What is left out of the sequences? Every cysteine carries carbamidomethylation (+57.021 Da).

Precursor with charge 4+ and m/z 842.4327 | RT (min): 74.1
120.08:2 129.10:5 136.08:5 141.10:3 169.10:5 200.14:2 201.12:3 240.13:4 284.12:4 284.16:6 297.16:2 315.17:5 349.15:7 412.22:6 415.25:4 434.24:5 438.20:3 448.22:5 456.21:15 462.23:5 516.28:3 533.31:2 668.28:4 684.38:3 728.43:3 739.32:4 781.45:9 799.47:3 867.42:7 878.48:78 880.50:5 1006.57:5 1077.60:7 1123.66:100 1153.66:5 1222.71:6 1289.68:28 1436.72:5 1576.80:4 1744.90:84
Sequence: ISTLLNSLSDYSNTIPAATDPDAKPPPVQGGAR, probability 0.90
Molecular formula: C146H236N40O51
Calculated monoisotopic mass: 3365.7103 Da
Mass error: -2.6 ppm
Share of listed intensity explained: 61%
Bond coverage: 10 of 32
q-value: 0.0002
Protein match: Solute carrier family 12 member 7 isoform X1 (LOC411113, A0A7M7H2N9)
Protein positions: 89-121
Observed mass: 3365.702 Da
Residues whose order the peaks leave open: I1-S2, T3-L4, L5-I15, P16-A17, A18-D20, P21-D22, P27-R33
Assignments:
- 136.08: Y immonium
- 141.10: int(PA-CO)
- 169.10: int(PA)
- 200.14: int(AK)
- 201.12: b(2)
- 240.13: int(PAA)
- 284.12: int(PDA)
- 284.16: b(3)-H2O
- 297.16: int(LNS-H2O)
- 315.17: int(LNS)
- 412.22: int(PDAK)
- 415.25: b(4)
- 456.21: int(PAATD)
- 684.38: y(7)
- 781.45: y(8)
- 878.48: y(9)
- 1006.57: y(10)
- 1077.60: y(11)
- 1289.68: y(13)
- 1576.80: y(16)
- 1744.90: y(18)

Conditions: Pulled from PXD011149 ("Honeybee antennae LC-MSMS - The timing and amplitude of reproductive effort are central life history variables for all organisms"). The sample comes from Apis mellifera. Enzyme used for proteolysis: trypsin. The instrument used was Q Exactive.